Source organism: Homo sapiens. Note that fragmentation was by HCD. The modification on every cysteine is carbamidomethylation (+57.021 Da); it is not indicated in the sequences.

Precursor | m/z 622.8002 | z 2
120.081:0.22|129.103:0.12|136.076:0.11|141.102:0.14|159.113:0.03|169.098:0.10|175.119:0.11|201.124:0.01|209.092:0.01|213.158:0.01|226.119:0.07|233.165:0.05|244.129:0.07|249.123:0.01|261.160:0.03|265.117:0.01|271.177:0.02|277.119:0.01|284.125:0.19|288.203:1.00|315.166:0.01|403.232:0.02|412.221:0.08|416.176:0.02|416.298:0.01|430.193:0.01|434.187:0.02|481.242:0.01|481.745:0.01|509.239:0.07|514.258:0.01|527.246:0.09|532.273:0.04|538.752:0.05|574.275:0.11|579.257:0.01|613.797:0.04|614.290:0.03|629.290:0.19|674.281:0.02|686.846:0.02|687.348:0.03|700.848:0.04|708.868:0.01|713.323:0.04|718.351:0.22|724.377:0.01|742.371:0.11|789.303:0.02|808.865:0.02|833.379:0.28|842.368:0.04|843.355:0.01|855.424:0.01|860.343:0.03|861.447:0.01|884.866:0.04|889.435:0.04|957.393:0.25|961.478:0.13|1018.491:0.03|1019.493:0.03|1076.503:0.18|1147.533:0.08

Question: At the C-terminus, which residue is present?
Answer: Arginine, symbol R.

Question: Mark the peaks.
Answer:
175.119 y1+ +R
288.203 y2+ +I
403.232 y3+ +D
532.273 y4+ +E
718.351 y5+ +W
833.379 y6+ +D
961.478 y7+ +K
481.242 y7++
1076.503 y8+ +D
538.752 y8++
1147.533 y9+ +A
574.275 y9++
169.098 b2+ +PA
284.125 b3+ +D
412.221 b4+ +K
527.246 b5+ +D
713.323 b6+ +W
842.368 b7+ +E
957.393 b8+ +D
271.177 y2-NH3+
514.258 y4-H2O+
509.239 b5-H2O+
141.102 a2+
613.797 p-H2O++
614.290 p-NH3++
244.129 int. DK
315.166 int. ADK
430.193 int. ADKD
481.745 y7++ M+1

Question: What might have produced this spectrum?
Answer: PADKDWEDIR (near certain)

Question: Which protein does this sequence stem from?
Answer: Cyclin-dependent kinase 19 (CDK19, Q9BWU1), residues 262 to 271.

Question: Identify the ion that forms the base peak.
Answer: At m/z 288.203 the ion is y2+, which denotes the last 2 residues (IR), charge 1+.

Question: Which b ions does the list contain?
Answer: b2, b3, b4, b5, b6, b7 and b8.

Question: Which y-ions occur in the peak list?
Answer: y1, y2, y3, y4, y5, y6, y7, y8 and y9.